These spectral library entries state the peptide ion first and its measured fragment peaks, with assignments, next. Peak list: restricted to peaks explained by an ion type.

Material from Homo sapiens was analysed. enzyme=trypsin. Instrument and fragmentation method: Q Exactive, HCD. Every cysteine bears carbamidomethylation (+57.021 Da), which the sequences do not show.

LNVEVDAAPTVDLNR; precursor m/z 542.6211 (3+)
141.1015=6.8 [internal-AP-CO]  159.0763=10.1 [internal-DA-CO]  169.0964=5.7 [internal-AP]  171.1122=36.9 [internal-PT-CO]  175.1184=22.8 [y1]
181.0968=14.3 [internal-PT-H2O]  183.1122=23.3 [internal-TV-H2O]  186.1234=8.9 [internal-NV-CO]  187.0710=11.6 [internal-DA]  199.1069=24.5 [internal-PT]
200.1386=6.5 [a2]  201.1228=27.8 [internal-TV]  211.1071=17.6 [b2-NH3]  214.1182=11.4 [internal-NV]  215.1021=7.4 [internal-VD]
228.1335=69.9 [b2]  229.1174=29.6 [internal-VE]  258.1076=13.1 [internal-DAA]  272.1341=6.3 [y2-NH3]  286.1396=7.4 [internal-VDA]
289.1609=5.6 [y2]  327.2014=18.5 [b3]  343.1601=14.4 [internal-NVE]  357.1767=5.8 [internal-VDAA]  398.7181=7.8 [y7-H2O 2+]
402.2445=41.8 [y3]  407.7233=77.6 [y7 2+]  413.2009=9.1 [internal-PTVD]  439.2164=8.7 [b4-NH3]  442.2280=8.7 [internal-NVEV]
456.2450=15.1 [b4]  517.2711=60.1 [y4]  555.3148=6.1 [b5]  616.3398=69.0 [y5]  670.3402=10.9 [b6]
717.3865=73.9 [y6]  724.3522=6.9 [b7-NH3]  741.3771=14.2 [b7]  796.4285=35.2 [y7-H2O]  812.4155=6.4 [b8]
814.4396=100.0 [y7]  867.4633=7.2 [y8-H2O]  885.4743=8.3 [y8]  938.5001=10.6 [y9-H2O]  1053.5337=7.9 [y10-H2O]
1071.5380=7.3 [y10]
ID confidence: secure

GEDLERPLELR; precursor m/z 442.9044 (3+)
102.0550=12.3 [imm E]  158.0920=2.4 [y1-NH3]  159.0760=43.8 [a2]  175.1185=11.0 [y1]  187.0709=26.2 [b2]
201.1228=8.2 [internal-DL-CO]  229.1179=3.0 [internal-DL]  288.2020=26.7 [y2]  302.0974=7.6 [b3]  314.1941=2.3 [y5 2+]
392.2446=14.4 [y6 2+]  399.2323=1.0 [y3-H2O]  417.2413=2.8 [y3]  447.7605=5.1 [y7-H2O 2+]  456.7651=24.4 [y7 2+]
496.2846=1.2 [internal-LERP]  513.3073=35.1 [y8 2+]  561.8126=3.2 [y9-H2O 2+]  562.3118=4.5 [y9-NH3 2+]  570.8204=100.0 [y9 2+]
626.3352=7.5 [y10-H2O 2+]  627.3800=13.3 [y5]  635.3385=2.1 [y10 2+]
ID confidence: secure